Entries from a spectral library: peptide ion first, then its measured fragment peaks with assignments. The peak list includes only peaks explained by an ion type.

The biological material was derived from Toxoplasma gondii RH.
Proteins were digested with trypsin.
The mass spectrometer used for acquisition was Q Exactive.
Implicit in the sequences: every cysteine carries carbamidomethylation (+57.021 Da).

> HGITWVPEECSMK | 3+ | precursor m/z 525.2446
```text
* 110.0714 -> 72.95 = imm. H
* 129.1024 -> 97.71 = y1-18
* 130.0866 -> 33.98 = y1-17
* 147.1131 -> 35.77 = y1
* 159.0917 -> 45.73 = imm. W
* 195.0886 -> 44.36 = b2
* 290.1603 -> 17.41 = b3-18
* 308.1725 -> 33.28 = b3
* 356.1455 -> 29.03 = internal PEE
* 365.1882 -> 16.96 = y3
* 391.2083 -> 41.28 = b4-18
* 409.2214 -> 19.67 = b4
* 440.6799 -> 38.62 = y7^2+
* 567.3043 -> 32.50 = a5
* 577.2878 -> 39.40 = b5-18
* 595.3002 -> 67.63 = b5
* 654.2584 -> 36.69 = y5
* 783.3007 -> 41.99 = y6
* 880.3563 -> 100.00 = y7
```
Certainty: confident, 99%

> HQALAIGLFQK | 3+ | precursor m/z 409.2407
```text
* 86.0965 -> 100.00 = imm. L/I
* 101.0711 -> 3.41 = imm. Q
* 110.0715 -> 24.78 = imm. H
* 120.0810 -> 27.64 = imm. F
* 129.1025 -> 20.31 = y1-18
* 130.0867 -> 8.29 = y1-17
* 143.1183 -> 8.08 = internal IG-28
* 147.1130 -> 14.86 = y1
* 157.1338 -> 3.96 = internal AL-28
* 171.1130 -> 3.69 = internal IG
* 185.1289 -> 5.85 = internal AL
* 248.1141 -> 1.64 = b2-18
* 249.0977 -> 4.03 = b2-17
* 257.1618 -> 4.60 = y2-18
* 258.1443 -> 9.70 = y2-17
* 266.1248 -> 13.34 = b2
* 275.1716 -> 5.14 = y2
* 276.1344 -> 10.83 = internal FQ
* 298.2125 -> 7.21 = internal LAI
* 313.1874 -> 1.86 = internal QAL
* 318.1828 -> 3.28 = internal GLF
* 319.1522 -> 8.71 = b3-18
* 337.1617 -> 15.65 = b3
* 422.2417 -> 15.54 = y3
* 450.2467 -> 14.21 = b4
* 493.2874 -> 4.61 = a5
* 521.2845 -> 25.68 = b5
* 535.3243 -> 3.02 = y4
* 592.3461 -> 18.14 = y5
* 705.4332 -> 1.72 = y6
```
Certainty: confident, 99%

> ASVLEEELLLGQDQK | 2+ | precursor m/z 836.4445
```text
* 129.1025 -> 18.87 = y1-18
* 130.0864 -> 9.13 = y1-17
* 147.1128 -> 13.59 = y1
* 159.0770 -> 6.68 = b2
* 185.1655 -> 9.34 = internal VL-28
* 186.0878 -> 8.15 = internal GQ
* 187.1084 -> 6.27 = internal SV
* 213.1598 -> 5.90 = internal VL
* 215.1391 -> 12.27 = internal LE-28
* 227.1754 -> 6.09 = internal LL
* 240.1347 -> 81.05 = b3-18
* 241.0823 -> 10.42 = internal EE-18
* 243.1341 -> 24.69 = internal LE
* 244.0933 -> 5.95 = internal QD
* 257.1607 -> 14.70 = y2-18
* 258.1449 -> 46.92 = b3
* 259.0935 -> 13.02 = internal EE
* 275.1713 -> 28.71 = y2
* 301.1137 -> 7.93 = internal GQD
* 371.2300 -> 8.98 = b4
* 388.1329 -> 8.12 = internal EEE
* 390.1984 -> 25.39 = y3
* 414.1979 -> 8.56 = internal LGQD
* 485.2630 -> 5.87 = internal EELL
* 501.2228 -> 17.46 = internal LEEE
* 518.2571 -> 12.78 = y4
* 558.2574 -> 8.64 = y5-17
* 575.2794 -> 100.00 = y5
* 671.3364 -> 6.81 = y6-17
* 688.3641 -> 53.32 = y6
* 740.3400 -> 6.70 = b7-18
* 758.3585 -> 6.68 = b7
* 801.4490 -> 41.14 = y7
* 853.4329 -> 6.62 = b8-18
* 871.4394 -> 6.40 = b8
* 914.5322 -> 21.94 = y8
* 1043.5750 -> 16.86 = y9
* 1172.6167 -> 17.66 = y10
* 1284.6378 -> 5.69 = y11-17
* 1301.6680 -> 17.18 = y11
* 1414.7461 -> 7.78 = y12
```
Certainty: confident, 99%

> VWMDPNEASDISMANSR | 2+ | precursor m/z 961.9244
```text
* 159.0921 -> 14.11 = imm. W
* 175.1193 -> 6.47 = y1
* 212.1034 -> 15.06 = internal PN
* 213.0862 -> 2.30 = internal DP
* 244.0935 -> 3.40 = internal NE
* 258.1606 -> 43.70 = a2
* 262.1520 -> 4.86 = y2
* 286.1553 -> 81.49 = b2
* 290.1341 -> 2.50 = internal WM-28
* 315.1303 -> 2.58 = internal NEA
* 318.1276 -> 2.64 = internal WM
* 341.1462 -> 15.82 = internal PNE
* 376.1942 -> 8.06 = y3
* 412.1830 -> 8.06 = internal PNEA
* 417.1971 -> 2.70 = b3
* 433.1547 -> 12.07 = internal WMD
* 447.2322 -> 12.73 = y4
* 456.1736 -> 4.69 = internal DPNE
* 532.2247 -> 5.74 = b4
* 578.2751 -> 11.01 = y5
* 614.2439 -> 7.23 = internal PNEASD
* 665.3058 -> 36.08 = y6
* 687.3122 -> 2.44 = y13-18^2+
* 687.8088 -> 3.63 = y13-17^2+
* 696.3165 -> 9.64 = y13^2+
* 778.3892 -> 36.72 = y7
* 893.4169 -> 16.13 = y8
* 980.4492 -> 40.01 = y9
* 1033.4735 -> 3.64 = y10-18
* 1051.4865 -> 39.21 = y10
* 1162.5236 -> 5.33 = y11-18
* 1180.5271 -> 14.45 = y11
* 1277.5522 -> 2.92 = y12-17
* 1294.5737 -> 11.15 = y12
* 1373.6112 -> 4.62 = y13-18
* 1374.6055 -> 8.38 = y13-17
* 1391.6256 -> 100.00 = y13
* 1489.6248 -> 3.27 = y14-17
* 1506.6520 -> 17.82 = y14
* 1637.6940 -> 16.38 = y15
```
Certainty: confident, 99%

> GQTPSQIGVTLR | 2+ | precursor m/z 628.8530
```text
* 101.0711 -> 26.34 = imm. Q
* 129.1024 -> 34.47 = internal GV-28
* 157.0975 -> 11.16 = internal GV
* 158.0924 -> 17.08 = a2
* 167.0813 -> 8.16 = internal PS-18
* 169.0610 -> 52.49 = b2-17
* 171.1125 -> 10.97 = internal IG
* 175.1194 -> 44.70 = y1
* 185.0925 -> 10.64 = internal PS
* 186.0876 -> 100.00 = b2
* 270.1087 -> 19.76 = b3-17
* 287.1353 -> 26.49 = b3
* 295.1411 -> 16.10 = internal PSQ-18
* 313.1514 -> 18.25 = internal PSQ
* 389.2506 -> 25.12 = y3
* 485.7882 -> 17.94 = y9^2+
* 527.3029 -> 8.64 = y10-18^2+
* 545.3416 -> 80.08 = y5
* 582.2488 -> 13.96 = b6-17
* 658.4217 -> 41.04 = y6
* 786.4861 -> 27.08 = y7
* 873.5190 -> 33.45 = y8
* 970.5690 -> 98.49 = y9
* 1071.6228 -> 12.23 = y10
```
Certainty: confident, 99%